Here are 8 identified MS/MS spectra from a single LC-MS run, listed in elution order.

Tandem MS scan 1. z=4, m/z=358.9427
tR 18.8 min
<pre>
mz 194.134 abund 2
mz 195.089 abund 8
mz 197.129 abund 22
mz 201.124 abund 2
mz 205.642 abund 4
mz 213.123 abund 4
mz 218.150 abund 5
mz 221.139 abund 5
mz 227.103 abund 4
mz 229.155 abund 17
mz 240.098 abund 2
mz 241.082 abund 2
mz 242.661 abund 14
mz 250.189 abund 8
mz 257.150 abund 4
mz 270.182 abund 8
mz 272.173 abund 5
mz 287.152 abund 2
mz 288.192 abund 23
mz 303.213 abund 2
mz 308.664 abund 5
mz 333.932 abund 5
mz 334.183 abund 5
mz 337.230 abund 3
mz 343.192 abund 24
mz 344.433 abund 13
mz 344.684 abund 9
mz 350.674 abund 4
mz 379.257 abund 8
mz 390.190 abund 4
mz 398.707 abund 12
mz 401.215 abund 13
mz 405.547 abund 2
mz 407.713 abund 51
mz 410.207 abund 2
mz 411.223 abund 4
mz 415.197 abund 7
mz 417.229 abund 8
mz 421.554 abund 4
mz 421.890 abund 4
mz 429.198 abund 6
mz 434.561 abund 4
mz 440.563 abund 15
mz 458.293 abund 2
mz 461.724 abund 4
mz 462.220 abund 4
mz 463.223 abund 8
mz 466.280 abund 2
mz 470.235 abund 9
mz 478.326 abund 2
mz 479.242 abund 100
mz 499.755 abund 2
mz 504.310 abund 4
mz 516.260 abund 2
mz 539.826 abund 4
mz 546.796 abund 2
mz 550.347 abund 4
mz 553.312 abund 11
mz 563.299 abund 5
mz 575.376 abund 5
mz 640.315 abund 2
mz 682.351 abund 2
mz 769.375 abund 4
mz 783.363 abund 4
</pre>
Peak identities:
303.213  y2
466.280  y3
553.312  y4
682.351  y5
769.375  y6
563.299  y9(2+)
421.554  y10(3+)
440.563  y11(3+)
421.890  y10(3+) 13C
Likeliest peptide: IGHKVESESYRK
Certainty: 90%
Lower-ranked matches: none found
Modifications: none

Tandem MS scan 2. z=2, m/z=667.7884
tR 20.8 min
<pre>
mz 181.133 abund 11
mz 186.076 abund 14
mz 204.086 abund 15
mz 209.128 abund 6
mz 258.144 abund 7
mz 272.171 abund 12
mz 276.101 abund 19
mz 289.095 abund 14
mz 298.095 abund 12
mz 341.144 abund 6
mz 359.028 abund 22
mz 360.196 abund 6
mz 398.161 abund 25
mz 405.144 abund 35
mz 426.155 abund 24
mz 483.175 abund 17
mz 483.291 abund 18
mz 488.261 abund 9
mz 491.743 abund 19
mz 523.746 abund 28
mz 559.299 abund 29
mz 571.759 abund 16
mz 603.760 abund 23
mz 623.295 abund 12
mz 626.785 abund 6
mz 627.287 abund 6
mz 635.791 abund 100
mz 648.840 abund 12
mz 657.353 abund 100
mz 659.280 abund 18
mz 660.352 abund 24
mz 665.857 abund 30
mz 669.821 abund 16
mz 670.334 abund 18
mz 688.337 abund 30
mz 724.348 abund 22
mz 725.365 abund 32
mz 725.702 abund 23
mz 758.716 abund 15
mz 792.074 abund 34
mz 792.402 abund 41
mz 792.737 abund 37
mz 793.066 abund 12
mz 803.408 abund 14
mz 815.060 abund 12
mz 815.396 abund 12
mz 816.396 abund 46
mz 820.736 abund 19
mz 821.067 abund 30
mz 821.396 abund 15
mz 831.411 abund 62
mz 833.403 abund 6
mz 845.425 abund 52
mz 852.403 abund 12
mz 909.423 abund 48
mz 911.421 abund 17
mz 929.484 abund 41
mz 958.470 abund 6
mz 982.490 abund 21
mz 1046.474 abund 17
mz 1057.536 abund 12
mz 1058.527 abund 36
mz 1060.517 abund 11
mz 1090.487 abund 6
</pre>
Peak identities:
272.171  y2
623.295  y5
724.348  y6
852.403  y7
909.423  y8
1046.474  y9
523.746  y9(2+)
603.760  y10(2+)
289.095  b3
426.155  b4
483.175  b5
559.299  y5-CH4SO
845.425  y8-CH4SO
982.490  y9-CH4SO
491.743  y9-CH4SO(2+)
571.759  y10-CH4SO(2+)
398.161  a4
635.791  parent-CH4SO(2+)
659.280  parent-NH3(2+)
Likeliest peptide: GAC(+57.02)HGQTGM(+15.99)FPR
Certainty: 99%
Lower-ranked matches: none found
Modifications: carbamidomethylation on C3 and oxidation on M9

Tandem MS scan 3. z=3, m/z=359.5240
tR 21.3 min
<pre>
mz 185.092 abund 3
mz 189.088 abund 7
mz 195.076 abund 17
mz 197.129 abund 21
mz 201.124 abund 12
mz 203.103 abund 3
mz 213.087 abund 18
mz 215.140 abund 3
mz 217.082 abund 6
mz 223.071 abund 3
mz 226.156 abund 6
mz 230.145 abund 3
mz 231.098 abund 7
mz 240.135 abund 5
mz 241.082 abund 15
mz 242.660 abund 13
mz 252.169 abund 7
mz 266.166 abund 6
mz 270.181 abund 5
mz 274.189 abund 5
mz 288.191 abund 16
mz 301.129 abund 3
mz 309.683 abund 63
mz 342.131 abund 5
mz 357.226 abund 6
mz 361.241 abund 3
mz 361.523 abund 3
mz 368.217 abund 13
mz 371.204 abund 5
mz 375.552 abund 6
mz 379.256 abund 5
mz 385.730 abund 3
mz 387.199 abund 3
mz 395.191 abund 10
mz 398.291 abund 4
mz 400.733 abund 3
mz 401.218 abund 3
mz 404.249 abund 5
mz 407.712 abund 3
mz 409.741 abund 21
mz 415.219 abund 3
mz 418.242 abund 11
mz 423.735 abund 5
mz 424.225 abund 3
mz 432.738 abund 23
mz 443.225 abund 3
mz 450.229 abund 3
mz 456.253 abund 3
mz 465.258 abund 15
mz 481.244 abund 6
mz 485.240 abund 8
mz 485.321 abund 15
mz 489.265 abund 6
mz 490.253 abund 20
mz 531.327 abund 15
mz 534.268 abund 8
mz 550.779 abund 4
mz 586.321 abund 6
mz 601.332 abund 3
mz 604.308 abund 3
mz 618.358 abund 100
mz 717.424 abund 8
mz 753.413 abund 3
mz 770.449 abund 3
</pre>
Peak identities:
418.242  y3
531.327  y4
266.166  y4(2+)
618.358  y5
309.683  y5(2+)
717.424  y6
409.741  y7(2+)
401.218  y3-NH3
601.332  y5-NH3
400.733  y7-H2O(2+)
465.258  y8-H2O(2+)
241.082  b2-H2O
342.131  b3-H2O
231.098  a2
201.124  int TV
357.226  int SLR
398.291  int LRK
485.321  int SLRK
Likeliest peptide: EETVSLRKD
Certainty: 99%
Lower-ranked matches: none found
Modifications: none

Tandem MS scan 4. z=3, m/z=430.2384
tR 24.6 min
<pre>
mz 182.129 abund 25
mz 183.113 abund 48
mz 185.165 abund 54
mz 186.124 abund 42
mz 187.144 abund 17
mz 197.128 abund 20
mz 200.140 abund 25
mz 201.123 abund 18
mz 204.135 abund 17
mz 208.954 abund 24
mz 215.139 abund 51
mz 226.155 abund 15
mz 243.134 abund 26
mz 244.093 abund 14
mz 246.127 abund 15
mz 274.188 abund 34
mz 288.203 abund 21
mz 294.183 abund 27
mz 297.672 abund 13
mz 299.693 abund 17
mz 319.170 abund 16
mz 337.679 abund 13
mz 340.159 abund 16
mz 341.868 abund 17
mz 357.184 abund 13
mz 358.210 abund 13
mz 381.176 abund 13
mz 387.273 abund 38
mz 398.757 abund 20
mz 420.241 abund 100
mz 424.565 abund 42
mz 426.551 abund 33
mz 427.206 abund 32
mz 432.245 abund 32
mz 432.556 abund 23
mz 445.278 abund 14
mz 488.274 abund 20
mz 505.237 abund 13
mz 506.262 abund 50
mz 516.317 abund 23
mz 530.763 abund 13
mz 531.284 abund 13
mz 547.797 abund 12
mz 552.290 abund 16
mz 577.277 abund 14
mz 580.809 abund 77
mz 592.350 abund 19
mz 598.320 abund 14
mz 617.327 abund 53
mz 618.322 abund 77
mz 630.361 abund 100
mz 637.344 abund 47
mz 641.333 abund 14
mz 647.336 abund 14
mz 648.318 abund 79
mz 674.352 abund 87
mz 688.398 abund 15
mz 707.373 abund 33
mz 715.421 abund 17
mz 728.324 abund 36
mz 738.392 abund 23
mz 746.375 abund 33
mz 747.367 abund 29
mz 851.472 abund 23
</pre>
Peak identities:
445.278  y5
592.350  y6
707.373  y7
552.290  y12(2+)
580.809  y13(2+)
186.124  b2
357.184  b5
340.159  b5-NH3
506.262  b12-H2O(2+)
424.565  parent-NH3(3+)
Likeliest peptide: KGGGGPKDFGAGLK
Certainty: 90%
Lower-ranked matches: none found
Modifications: none

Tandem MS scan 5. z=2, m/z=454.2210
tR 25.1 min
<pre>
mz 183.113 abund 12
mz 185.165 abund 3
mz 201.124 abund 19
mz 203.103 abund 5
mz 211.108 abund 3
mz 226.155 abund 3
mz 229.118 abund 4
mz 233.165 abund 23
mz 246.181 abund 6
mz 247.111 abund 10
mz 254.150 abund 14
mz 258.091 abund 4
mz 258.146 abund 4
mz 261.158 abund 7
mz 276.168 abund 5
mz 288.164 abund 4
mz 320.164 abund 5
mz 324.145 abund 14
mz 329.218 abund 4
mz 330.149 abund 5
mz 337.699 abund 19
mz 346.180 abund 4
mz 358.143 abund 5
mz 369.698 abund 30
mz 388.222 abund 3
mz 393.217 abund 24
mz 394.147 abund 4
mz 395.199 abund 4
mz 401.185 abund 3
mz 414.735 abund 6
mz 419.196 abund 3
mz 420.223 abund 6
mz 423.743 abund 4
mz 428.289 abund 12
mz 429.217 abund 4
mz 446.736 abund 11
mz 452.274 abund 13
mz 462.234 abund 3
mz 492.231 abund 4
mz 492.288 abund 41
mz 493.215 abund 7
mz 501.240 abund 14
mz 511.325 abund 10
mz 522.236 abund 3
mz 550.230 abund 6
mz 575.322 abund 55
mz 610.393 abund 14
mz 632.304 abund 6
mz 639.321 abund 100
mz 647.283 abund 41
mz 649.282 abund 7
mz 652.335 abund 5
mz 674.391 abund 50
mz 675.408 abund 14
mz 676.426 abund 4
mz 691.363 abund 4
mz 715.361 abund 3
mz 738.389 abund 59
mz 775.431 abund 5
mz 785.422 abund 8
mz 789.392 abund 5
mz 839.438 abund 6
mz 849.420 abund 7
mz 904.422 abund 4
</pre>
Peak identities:
550.230  y4
324.145  y5(2+)
261.158  b2
647.283  b5
233.165  a2
Likeliest peptide: FLPC(+57.02)ENK
Certainty: 90%
Lower-ranked matches: none found
Modifications: carbamidomethylation on C4

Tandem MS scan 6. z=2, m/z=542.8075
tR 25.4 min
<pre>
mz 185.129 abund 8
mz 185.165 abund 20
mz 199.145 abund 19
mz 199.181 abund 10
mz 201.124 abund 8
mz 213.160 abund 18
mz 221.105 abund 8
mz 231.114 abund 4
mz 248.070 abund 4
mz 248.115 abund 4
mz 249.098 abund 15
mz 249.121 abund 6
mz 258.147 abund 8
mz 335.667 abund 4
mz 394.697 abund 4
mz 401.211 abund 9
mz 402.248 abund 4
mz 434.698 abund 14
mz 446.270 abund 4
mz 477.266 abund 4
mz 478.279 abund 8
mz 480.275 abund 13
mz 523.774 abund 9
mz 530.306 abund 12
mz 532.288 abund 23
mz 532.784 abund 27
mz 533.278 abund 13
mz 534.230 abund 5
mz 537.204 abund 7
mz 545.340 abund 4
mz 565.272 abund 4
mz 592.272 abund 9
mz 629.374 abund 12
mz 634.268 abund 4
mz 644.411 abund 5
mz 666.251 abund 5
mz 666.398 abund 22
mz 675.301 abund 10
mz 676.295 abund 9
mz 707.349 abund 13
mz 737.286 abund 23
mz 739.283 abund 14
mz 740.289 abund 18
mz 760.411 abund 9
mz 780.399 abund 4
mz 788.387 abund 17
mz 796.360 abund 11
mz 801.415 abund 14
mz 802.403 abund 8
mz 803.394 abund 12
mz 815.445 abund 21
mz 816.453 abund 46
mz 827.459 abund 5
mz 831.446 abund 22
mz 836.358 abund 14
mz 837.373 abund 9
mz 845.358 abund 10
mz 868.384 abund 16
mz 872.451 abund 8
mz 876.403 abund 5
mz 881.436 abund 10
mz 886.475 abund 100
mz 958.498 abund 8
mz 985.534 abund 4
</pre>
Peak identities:
402.248  y3
530.306  y4
629.374  y5
815.445  y7
886.475  y8
199.145  b2
Likeliest peptide: VVAGEVQVQR
Certainty: 99%
Lower-ranked matches: none found
Modifications: none

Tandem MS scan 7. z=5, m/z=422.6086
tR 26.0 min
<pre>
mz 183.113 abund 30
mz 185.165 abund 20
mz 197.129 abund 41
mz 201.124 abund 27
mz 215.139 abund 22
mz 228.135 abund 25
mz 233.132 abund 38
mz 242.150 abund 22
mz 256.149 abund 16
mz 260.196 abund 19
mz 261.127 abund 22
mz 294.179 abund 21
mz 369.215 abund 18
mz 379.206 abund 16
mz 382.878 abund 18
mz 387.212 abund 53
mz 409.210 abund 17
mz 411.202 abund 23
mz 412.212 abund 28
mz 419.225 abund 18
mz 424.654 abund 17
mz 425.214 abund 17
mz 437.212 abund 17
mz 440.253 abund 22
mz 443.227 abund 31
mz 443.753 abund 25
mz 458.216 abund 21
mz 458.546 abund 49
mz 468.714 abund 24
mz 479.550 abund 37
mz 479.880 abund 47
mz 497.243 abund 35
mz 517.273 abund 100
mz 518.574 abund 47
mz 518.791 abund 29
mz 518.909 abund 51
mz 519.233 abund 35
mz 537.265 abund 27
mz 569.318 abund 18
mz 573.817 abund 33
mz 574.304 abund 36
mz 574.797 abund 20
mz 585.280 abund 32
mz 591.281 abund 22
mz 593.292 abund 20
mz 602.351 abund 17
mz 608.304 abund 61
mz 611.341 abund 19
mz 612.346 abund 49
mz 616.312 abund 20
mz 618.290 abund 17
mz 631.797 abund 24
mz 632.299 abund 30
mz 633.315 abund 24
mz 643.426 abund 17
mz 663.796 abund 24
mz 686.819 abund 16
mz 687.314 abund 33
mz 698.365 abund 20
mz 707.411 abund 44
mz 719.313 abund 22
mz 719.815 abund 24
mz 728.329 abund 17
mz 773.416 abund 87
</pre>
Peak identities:
294.179  y2
569.318  y4
411.202  y6(2+)
468.714  y7(2+)
663.796  y10(2+)
518.574  y12(3+)
242.150  b3
443.227  b5
379.206  y6-CH4SO(2+)
631.797  y10-CH4SO(2+)
719.313  y11-NH3(2+)
425.214  b5-H2O
518.909  y12(3+) 13C
632.299  y10-CH4SO(2+) 13C
719.815  y11-NH3(2+) 13C
Likeliest peptide: VAASNIVQM(+15.99)KDDHDKM(+15.99)FK
Certainty: 90%
Lower-ranked matches: none found
Modifications: oxidation on M9 and oxidation on M16

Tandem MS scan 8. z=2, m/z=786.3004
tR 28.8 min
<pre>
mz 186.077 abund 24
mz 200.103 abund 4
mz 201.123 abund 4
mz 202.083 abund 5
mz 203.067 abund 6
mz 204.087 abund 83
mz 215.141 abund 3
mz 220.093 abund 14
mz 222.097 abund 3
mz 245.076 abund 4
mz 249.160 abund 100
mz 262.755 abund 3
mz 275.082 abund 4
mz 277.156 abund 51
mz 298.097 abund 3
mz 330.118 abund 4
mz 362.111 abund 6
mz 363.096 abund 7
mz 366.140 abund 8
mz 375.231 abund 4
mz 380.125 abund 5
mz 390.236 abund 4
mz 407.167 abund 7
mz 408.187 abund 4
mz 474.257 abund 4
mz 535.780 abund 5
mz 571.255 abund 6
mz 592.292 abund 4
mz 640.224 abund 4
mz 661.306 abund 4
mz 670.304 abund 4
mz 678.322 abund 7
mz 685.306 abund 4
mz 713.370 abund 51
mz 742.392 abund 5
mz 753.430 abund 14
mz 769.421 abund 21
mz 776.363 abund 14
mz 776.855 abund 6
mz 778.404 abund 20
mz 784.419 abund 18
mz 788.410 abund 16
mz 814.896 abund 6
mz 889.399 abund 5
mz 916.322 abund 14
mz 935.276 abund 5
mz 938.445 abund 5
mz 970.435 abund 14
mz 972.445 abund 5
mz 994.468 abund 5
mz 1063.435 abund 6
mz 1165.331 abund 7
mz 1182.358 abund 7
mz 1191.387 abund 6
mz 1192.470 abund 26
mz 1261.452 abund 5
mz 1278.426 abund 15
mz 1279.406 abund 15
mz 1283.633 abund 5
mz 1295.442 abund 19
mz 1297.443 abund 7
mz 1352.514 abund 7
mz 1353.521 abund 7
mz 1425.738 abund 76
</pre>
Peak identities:
220.093  y2
380.125  y3
1182.358  y9
1295.442  y10
277.156  b2
390.236  b3
1063.435  b8
1192.470  b9
1352.514  b10
202.083  y2-H2O
203.067  y2-NH3
362.111  y3-H2O
363.096  y3-NH3
1165.331  y9-NH3
1278.426  y10-NH3
249.160  a2
1353.521  b10 13C
Likeliest peptide: YILSC(+57.02)HC(+57.02)EEC(+57.02)NS
Certainty: 90%
Lower-ranked matches: none found
Modifications: carbamidomethylation on C5, carbamidomethylation on C7 and carbamidomethylation on C10

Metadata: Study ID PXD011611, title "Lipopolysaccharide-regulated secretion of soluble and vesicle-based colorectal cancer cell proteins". The material is from Homo sapiens. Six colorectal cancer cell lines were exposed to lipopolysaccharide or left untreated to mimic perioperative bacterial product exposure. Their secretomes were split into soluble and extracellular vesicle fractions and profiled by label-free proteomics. Sample conditions: health: colorectal cancer. The protease here was trypsin. Peptides were fragmented with HCD and the spectra were recorded on Q Exactive.